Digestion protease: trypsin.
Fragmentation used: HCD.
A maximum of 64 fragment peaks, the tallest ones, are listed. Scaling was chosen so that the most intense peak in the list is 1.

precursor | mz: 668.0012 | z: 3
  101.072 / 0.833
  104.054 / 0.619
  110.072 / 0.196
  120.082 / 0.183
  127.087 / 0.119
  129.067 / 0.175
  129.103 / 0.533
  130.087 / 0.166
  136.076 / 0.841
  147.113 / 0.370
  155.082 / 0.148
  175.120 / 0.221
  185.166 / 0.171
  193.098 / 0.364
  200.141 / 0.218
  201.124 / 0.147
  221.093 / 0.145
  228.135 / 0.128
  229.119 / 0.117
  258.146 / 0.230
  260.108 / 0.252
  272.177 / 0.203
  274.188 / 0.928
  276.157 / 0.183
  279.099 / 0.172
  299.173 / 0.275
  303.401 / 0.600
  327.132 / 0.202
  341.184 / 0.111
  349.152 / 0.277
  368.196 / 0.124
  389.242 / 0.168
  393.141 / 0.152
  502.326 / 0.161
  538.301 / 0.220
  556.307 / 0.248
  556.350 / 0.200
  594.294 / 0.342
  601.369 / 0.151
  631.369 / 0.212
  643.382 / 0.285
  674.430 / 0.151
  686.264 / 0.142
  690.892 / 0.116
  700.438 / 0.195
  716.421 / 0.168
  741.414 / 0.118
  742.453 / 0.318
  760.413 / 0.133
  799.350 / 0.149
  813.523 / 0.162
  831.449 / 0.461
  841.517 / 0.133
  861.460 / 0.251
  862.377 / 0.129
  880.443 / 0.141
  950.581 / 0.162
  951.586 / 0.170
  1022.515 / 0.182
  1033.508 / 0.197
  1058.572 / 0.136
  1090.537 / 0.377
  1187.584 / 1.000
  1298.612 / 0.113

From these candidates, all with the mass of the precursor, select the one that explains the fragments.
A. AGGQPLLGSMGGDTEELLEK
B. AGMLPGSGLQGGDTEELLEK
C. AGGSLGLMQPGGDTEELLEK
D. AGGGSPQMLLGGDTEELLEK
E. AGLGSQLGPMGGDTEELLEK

C; AGGSLGLMQPGGDTEELLEK.

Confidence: 99%
Labelled peaks: 101.072 = a2, 104.054 = imm. M, 129.067 = b2, 129.103 = y1-H2O, 130.087 = y1-NH3, 147.113 = y1, 258.146 = y2-H2O, 276.157 = y2, 327.132 = internal-PGGD, 368.196 = b5-H2O, 389.242 = y3, 502.326 = y4, 538.301 = b7-H2O, 556.307 = b7, 594.294 = y11^2+, 631.369 = y5, 760.413 = y6, 861.460 = y7, 1033.508 = y9, 1090.537 = y10, 1187.584 = y11, 1298.612 = y12-NH3